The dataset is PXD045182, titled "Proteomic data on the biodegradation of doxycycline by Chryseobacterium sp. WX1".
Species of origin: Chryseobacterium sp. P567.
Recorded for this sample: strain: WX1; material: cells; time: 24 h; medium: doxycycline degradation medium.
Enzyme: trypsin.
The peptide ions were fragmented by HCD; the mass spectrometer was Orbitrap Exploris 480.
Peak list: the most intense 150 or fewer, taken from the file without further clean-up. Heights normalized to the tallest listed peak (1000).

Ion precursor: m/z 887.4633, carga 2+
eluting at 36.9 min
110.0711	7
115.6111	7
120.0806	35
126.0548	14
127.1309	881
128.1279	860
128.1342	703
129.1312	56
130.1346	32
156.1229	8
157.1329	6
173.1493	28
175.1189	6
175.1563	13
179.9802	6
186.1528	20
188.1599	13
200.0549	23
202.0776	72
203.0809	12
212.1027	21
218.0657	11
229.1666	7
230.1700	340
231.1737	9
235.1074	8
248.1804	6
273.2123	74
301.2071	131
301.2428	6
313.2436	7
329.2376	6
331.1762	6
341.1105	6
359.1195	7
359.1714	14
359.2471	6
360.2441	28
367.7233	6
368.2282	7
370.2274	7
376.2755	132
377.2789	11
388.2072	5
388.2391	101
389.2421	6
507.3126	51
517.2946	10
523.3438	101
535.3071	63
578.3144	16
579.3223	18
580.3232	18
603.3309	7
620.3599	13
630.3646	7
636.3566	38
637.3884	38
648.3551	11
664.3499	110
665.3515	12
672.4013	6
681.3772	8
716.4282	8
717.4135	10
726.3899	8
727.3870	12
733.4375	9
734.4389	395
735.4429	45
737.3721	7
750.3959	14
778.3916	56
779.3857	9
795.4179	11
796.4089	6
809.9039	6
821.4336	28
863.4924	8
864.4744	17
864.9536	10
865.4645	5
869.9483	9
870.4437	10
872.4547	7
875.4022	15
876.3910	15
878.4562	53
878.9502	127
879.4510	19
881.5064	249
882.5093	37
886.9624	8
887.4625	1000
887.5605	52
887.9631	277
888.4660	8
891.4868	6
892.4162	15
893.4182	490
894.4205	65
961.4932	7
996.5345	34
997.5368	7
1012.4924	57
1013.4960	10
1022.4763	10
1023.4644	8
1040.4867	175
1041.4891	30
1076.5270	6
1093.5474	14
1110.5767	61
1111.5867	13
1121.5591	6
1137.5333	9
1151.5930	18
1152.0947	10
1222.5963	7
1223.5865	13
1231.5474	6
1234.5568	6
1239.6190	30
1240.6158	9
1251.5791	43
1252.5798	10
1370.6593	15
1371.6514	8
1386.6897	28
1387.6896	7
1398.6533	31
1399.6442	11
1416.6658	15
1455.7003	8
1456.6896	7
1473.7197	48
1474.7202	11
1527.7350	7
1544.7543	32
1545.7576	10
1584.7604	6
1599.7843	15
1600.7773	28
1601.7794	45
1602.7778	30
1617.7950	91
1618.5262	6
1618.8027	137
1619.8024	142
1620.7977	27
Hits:
- [TMT6plex]-ASFENDFPNFK[TMT6plex] [0.99]
Precursor error: -1.1 ppm
Matched intensity: 85%
Bonds covered: 10 of 10
Precursor neutral mass: 1772.912 Da
Order taken from the database: none
Assignments: 887.4625 is precursor 2+; 127.1309 is tag reporter; 128.1279 is tag reporter; 128.1342 is tag reporter; 893.4182 is b6; 734.4389 is y4; 230.1700 is intact tag; 887.9631 is precursor 2+ isotope; 881.5064 is y5; 1040.4867 is b7; 376.2755 is y1; 301.2071 is b1; 878.9502 is precursor-NH3 2+; 664.3499 is b4; 523.3438 is y2; 388.2391 is b2; 273.2123 is a1; 894.4205 is b6 isotope; 535.3071 is b3; 1110.5767 is y7; 1012.4924 is a7; 129.1312 is tag reporter; 778.3916 is b5; 878.4562 is precursor-H2O 2+; 507.3126 is a3; 1473.7197 is y10; 735.4429 is y4 isotope; 1251.5791 is b9; 637.3884 is y3; 636.3566 is a4; 882.5093 is y5 isotope; 120.0806 is imm. F; 996.5345 is y6; 130.1346 is tag reporter; 1398.6533 is b10; 1041.4891 is b7 isotope; 1239.6190 is y8; 1386.6897 is y9; 360.2441 is a2; 212.1027 is internal PN; 879.4510 is precursor-NH3 2+ isotope; 864.4744 is y5-NH3; 876.3910 is b6-NH3; 875.4022 is b6-H2O; 1370.6593 is a10; 750.3959 is a5; 359.1714 is internal FPN; 1093.5474 is y7-NH3; 1111.5867 is y7 isotope; 1223.5865 is a9; 620.3599 is y3-NH3; 665.3515 is b4 isotope; 1474.7202 is y10 isotope; 377.2789 is y1 isotope; 1013.4960 is a7 isotope; 717.4135 is y4-NH3; 1022.4763 is b7-H2O; 1252.5798 is b9 isotope; 517.2946 is b3-H2O; 1240.6158 is y8 isotope; 1137.5333 is b8; 231.1737 is intact tag isotope; 888.4660 is precursor 2+ 2nd isotope; 1023.4644 is b7-NH3; 235.1074 is internal SF; 716.4282 is y4-H2O; 1371.6514 is a10 isotope; 1455.7003 is y10-H2O; 997.5368 is y6 isotope; 1387.6896 is y9 isotope; 1222.5963 is y8-NH3; 359.1195 is internal END; 370.2274 is b2-H2O; 389.2421 is b2 isotope; 1234.5568 is b9-NH3; 341.1105 is internal END-H2O; 359.2471 is y1-NH3